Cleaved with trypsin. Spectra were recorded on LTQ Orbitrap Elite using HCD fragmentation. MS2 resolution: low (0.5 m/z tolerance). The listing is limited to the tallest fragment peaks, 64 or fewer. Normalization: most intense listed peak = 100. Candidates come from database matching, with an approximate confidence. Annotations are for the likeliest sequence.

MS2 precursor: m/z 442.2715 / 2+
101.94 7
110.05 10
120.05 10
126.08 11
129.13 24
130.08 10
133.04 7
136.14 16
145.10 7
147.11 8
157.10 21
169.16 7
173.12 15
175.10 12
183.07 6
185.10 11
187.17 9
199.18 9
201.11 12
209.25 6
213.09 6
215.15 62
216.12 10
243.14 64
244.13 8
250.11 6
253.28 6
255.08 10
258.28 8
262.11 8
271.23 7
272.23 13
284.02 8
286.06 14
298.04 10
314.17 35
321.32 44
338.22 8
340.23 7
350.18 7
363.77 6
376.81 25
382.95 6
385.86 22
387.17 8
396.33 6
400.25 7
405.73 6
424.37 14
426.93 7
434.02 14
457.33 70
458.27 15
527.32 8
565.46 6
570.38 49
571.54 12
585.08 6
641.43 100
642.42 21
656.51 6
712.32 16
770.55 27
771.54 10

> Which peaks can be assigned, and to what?
* 175.10 = y1
* 272.23 = y2
* 400.25 = y3
* 457.33 = y4
* 570.38 = y5
* 641.43 = y6
* 321.32 = y6^2+
* 770.55 = y7
* 385.86 = y7^2+
* 243.14 = b2
* 314.17 = b3
* 157.10 = y1-H2O
* 215.15 = a2
* 458.27 = y4 M+1
* 571.54 = y5 M+1
* 642.42 = y6 M+1
* 771.54 = y7 M+1

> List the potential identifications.
LEALGKPR (0.99)